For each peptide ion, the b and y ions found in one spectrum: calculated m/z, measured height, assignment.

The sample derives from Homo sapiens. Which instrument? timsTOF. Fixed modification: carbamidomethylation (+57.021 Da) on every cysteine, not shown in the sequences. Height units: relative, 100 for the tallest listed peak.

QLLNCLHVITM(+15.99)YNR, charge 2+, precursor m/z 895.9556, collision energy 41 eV
452.225 | 68 [y3]; 469.277 | 100 [b4]; 629.308 | 34 [b5];
700.308 | 44 [y5]; 742.392 | 52 [b6]; 813.392 | 70 [y6];
879.451 | 25 [b7]; 912.461 | 29 [y7]; 978.519 | 97 [b8];
1049.520 | 67 [y8]; 1091.603 | 50 [b9]; 1162.604 | 59 [y9];
1192.651 | 51 [b10]

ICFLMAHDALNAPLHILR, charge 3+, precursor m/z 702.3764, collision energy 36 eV
288.203 | 14 [y2]; 374.745 | 37 [y6++]; 401.287 | 70 [y3];
410.264 | 49 [y7++]; 421.190 | 46 [b3]; 467.285 | 64 [y8++];
538.346 | 31 [y4]; 643.805 | 65 [b11++]; 665.315 | 16 [b5];
685.389 | 50 [y12++]; 720.907 | 55 [y13++]; 748.483 | 100 [y6];
786.427 | 61 [y14++]; 819.520 | 31 [y7]; 842.969 | 35 [y15++];
916.504 | 50 [y16++]; 933.563 | 22 [y8]; 988.438 | 25 [b8];
996.519 | 53 [y17++]; 1059.475 | 37 [b9]; 1117.684 | 30 [y10];
1172.559 | 15 [b10]; 1232.711 | 41 [y11]; 1286.602 | 17 [b11];
1357.639 | 20 [b12]; 1369.770 | 19 [y12]

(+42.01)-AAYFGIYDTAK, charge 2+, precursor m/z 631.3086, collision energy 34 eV
319.198 | 90 [y3]; 348.155 | 100 [b3]; 434.225 | 83 [y4];
495.224 | 63 [b4]; 552.245 | 64 [b5]; 597.288 | 66 [y5];
665.329 | 63 [b6]; 710.372 | 92 [y6]; 767.393 | 98 [y7];
828.393 | 57 [b7]; 914.462 | 96 [y8]; 1044.467 | 39 [b9];
1077.525 | 53 [y9]; 1148.562 | 39 [y10]